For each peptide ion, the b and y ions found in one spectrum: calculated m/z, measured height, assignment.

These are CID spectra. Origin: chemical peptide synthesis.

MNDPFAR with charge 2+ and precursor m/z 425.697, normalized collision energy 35
[
175.1190 / 5.8% "y1"
245.6423 / 45.8% "y4++"
246.0907 / 45.8% "b2"
246.1561 / 45.8% "y2"
303.1557 / 3.4% "y5++"
360.1772 / 4.3% "y6++"
361.1176 / 58.5% "b3"
393.2245 / 10.0% "y3"
458.1704 / 1.1% "b4"
490.2773 / 96.9% "y4"
605.2388 / 100.0% "b5"
605.3042 / 100.0% "y5"
676.2759 / 4.7% "b6"
719.3471 / 51.7% "y6"
]

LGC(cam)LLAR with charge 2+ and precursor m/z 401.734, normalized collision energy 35
[
171.1128 / 19.0% "b2"
175.1190 / 12.6% "y1"
236.6657 / 0.1% "y4++"
246.1561 / 46.2% "y2"
316.6811 / 100.0% "y5++"
331.1435 / 51.8% "b3"
345.1918 / 2.6% "y6++"
359.2401 / 62.0% "y3"
444.2275 / 15.9% "b4"
472.3242 / 71.0% "y4"
557.3116 / 18.0% "b5"
628.3487 / 7.9% "b6"
632.3549 / 59.2% "y5"
689.3763 / 45.9% "y6"
]

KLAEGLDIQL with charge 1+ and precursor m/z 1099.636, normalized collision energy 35
[
313.2234 / 0.5% "b3"
373.2445 / 0.8% "y3"
442.2660 / 7.1% "b4"
488.2715 / 0.5% "y4"
499.2875 / 2.4% "b5"
601.3555 / 0.4% "y5"
612.3715 / 24.9% "b6"
658.3770 / 1.6% "y6"
727.3985 / 92.3% "b7"
787.4196 / 4.6% "y7"
840.4825 / 100.0% "b8"
858.4567 / 6.8% "y8"
968.5411 / 77.2% "b9"
971.5408 / 3.8% "y9"
]

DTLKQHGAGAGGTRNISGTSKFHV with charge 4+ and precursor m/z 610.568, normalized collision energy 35
[
206.4517 / 0.3% "y5+++"
217.0819 / 9.2% "b2"
240.1343 / 2.6% "y6+++"
255.1452 / 11.7% "y2"
259.1414 / 1.4% "y7+++"
284.4839 / 4.4% "b8+++"
288.1521 / 0.5% "y8+++"
303.4910 / 2.0% "b9+++"
309.1739 / 1.1% "y5++"
325.8468 / 2.6% "y9+++"
327.1700 / 0.6% "b10+++"
330.1660 / 2.7% "b3"
346.1772 / 1.1% "b11+++"
362.1928 / 6.8% "b6++"
363.8611 / 1.5% "y10+++"
365.1844 / 0.4% "b12+++"
388.2085 / 3.6% "y7++"
390.7036 / 18.7% "b7++"
398.8669 / 0.8% "b13+++"
402.2136 / 4.9% "y3"
426.2221 / 16.3% "b8++"
431.7245 / 3.6% "y8++"
449.5774 / 1.0% "y12+++"
450.9006 / 7.1% "b14+++"
454.7329 / 9.0% "b9++"
458.2609 / 3.2% "b4"
468.5845 / 1.1% "y13+++"
487.5917 / 5.2% "y14+++"
488.2665 / 7.4% "y9++"
488.9149 / 7.4% "b15+++"
490.2514 / 10.5% "b10++"
511.2707 / 4.8% "y15+++"
518.7621 / 7.6% "b11++"
526.6096 / 4.4% "b16+++"
530.3085 / 11.9% "y4"
545.2880 / 5.6% "y10++"
547.2729 / 1.6% "b12++"
553.9569 / 8.3% "y17+++"
555.6203 / 12.6% "b17+++"
572.9641 / 35.6% "y18+++"
574.6274 / 24.3% "b18+++"
586.3195 / 87.5% "b5"
617.3406 / 4.8% "y5"
618.6503 / 7.3% "y19+++"
623.3386 / 4.3% "y11++"
637.3207 / 3.6% "b20+++"
702.3731 / 24.9% "y13++"
704.0349 / 43.3% "y21+++"
718.3882 / 3.7% "y6"
723.3784 / 35.1% "b6"
729.0418 / 8.2% "b22+++"
730.8839 / 75.5% "y14++"
732.8688 / 9.7% "b15++"
741.7296 / 22.2% "y22+++"
766.4024 / 16.7% "y15++"
775.4097 / 31.3% "y7"
775.4121 / 31.3% "y23+++"
780.3999 / 17.4% "b7"
789.4108 / 6.5% "b16++"
794.9131 / 100.0% "y16++"
830.4317 / 32.3% "y17++"
851.4370 / 3.5% "b8"
858.9424 / 45.4% "y18++"
861.4375 / 3.3% "b18++"
862.4418 / 9.6% "y8"
908.4584 / 0.4% "b9"
911.9614 / 2.4% "b19++"
927.4719 / 6.3% "y19++"
955.4774 / 4.2% "b20++"
975.5258 / 4.0% "y9"
979.4955 / 0.9% "b10"
991.5012 / 5.8% "y20++"
1019.5248 / 2.5% "b21++"
1036.5171 / 0.1% "b11"
1089.5687 / 0.4% "y10"
1093.5385 / 0.4% "b12"
1350.6873 / 0.2% "b14"
]

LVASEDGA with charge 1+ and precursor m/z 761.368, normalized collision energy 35
[
213.1598 / 0.3% "b2"
262.1034 / 7.3% "y3"
284.1969 / 8.1% "b3"
371.2289 / 10.6% "b4"
391.1460 / 7.3% "y4"
478.1780 / 52.0% "y5"
500.2715 / 34.2% "b5"
549.2151 / 90.3% "y6"
615.2985 / 100.0% "b6"
648.2835 / 3.3% "y7"
672.3199 / 30.9% "b7"
]

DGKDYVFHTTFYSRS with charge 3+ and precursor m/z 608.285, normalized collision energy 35
[
173.0557 / 0.2% "b2"
175.0951 / 0.6% "y3++"
262.1510 / 4.2% "y2"
290.1241 / 8.9% "b5++"
301.1506 / 5.3% "b3"
330.1610 / 2.8% "y5++"
349.1830 / 7.2% "y3"
413.1925 / 7.6% "b7++"
416.1776 / 12.9% "b4"
431.2087 / 4.8% "y7++"
481.7220 / 36.4% "b8++"
499.7382 / 29.9% "y8++"
512.2463 / 29.1% "y4"
532.2458 / 29.5% "b9++"
573.2723 / 100.0% "y9++"
579.2409 / 44.0% "b5"
582.7697 / 25.0% "b10++"
622.8066 / 5.5% "y10++"
656.3038 / 15.3% "b11++"
659.3148 / 30.9% "y5"
678.3093 / 14.2% "b6"
704.3383 / 27.9% "y11++"
760.3624 / 53.1% "y6"
761.8517 / 60.5% "y12++"
781.3515 / 6.4% "b13++"
825.3777 / 40.9% "b7"
854.4099 / 7.9% "y14++"
859.4021 / 31.8% "b14++"
861.4101 / 59.6% "y7"
962.4366 / 7.0% "b8"
998.4690 / 12.1% "y8"
1063.4844 / 0.4% "b9"
1145.5375 / 3.0% "y9"
1164.5320 / 0.3% "b10"
1244.6058 / 0.2% "y10"
]

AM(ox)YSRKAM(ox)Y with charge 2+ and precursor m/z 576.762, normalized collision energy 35
[
182.0812 / 12.6% "y1"
219.0798 / 25.1% "b2"
313.1418 / 2.9% "b5++"
329.1166 / 29.7% "y2"
377.1892 / 7.0% "b6++"
382.1431 / 14.7% "b3"
386.1945 / 6.3% "y6++"
400.1537 / 9.8% "y3"
412.7078 / 16.1% "b7++"
467.7262 / 68.9% "y7++"
469.1751 / 29.5% "b4"
486.2255 / 100.0% "b8++"
528.2487 / 27.2% "y4"
541.2439 / 40.5% "y8++"
625.2762 / 16.8% "b5"
684.3497 / 12.4% "y5"
753.3712 / 67.0% "b6"
771.3818 / 36.3% "y6"
824.4083 / 53.8% "b7"
934.4451 / 59.0% "y7"
971.4437 / 11.3% "b8"
1081.4805 / 0.7% "y8"
]